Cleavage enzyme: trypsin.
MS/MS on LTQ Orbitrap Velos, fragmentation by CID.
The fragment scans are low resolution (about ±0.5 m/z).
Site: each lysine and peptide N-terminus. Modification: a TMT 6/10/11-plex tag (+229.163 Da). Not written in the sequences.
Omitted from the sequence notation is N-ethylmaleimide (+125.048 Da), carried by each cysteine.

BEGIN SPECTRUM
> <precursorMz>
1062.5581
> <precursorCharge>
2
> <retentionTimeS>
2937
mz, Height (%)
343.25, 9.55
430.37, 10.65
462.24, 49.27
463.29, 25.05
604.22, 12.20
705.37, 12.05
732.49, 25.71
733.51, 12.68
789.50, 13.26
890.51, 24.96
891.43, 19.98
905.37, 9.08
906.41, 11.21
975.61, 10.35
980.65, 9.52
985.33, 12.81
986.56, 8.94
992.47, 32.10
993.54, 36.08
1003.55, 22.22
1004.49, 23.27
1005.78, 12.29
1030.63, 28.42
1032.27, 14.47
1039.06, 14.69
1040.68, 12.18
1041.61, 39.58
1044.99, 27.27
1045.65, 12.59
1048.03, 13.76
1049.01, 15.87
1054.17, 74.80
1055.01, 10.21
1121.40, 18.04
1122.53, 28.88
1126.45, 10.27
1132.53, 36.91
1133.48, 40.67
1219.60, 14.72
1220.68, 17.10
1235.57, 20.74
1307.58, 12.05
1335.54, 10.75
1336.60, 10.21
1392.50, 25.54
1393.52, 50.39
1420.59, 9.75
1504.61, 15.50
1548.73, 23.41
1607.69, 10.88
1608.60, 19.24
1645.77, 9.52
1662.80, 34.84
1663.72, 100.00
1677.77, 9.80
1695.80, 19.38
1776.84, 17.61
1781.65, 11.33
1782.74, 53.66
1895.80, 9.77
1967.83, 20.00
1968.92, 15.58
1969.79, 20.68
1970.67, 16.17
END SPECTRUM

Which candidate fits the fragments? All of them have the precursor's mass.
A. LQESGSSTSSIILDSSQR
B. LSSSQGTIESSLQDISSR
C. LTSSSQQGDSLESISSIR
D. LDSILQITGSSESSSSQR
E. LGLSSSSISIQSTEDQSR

B, namely LSSSQGTIESSLQDISSR.

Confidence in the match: 0.99
Matched peaks:
y4: 462.24
y6: 705.37
y8: 905.37
y9: 992.47
y10: 1121.40
y12: 1335.54
y15: 1607.69
b1: 343.25
b2: 430.37
b4: 604.22
b5: 732.49
b6: 789.50
b7: 890.51
b8: 1003.55
b9: 1132.53
b10: 1219.60
b14: 1662.80
y16-NH3: 1677.77
b14-NH3: 1645.77
a8: 975.61
b5 13C: 733.51
y12 13C: 1336.60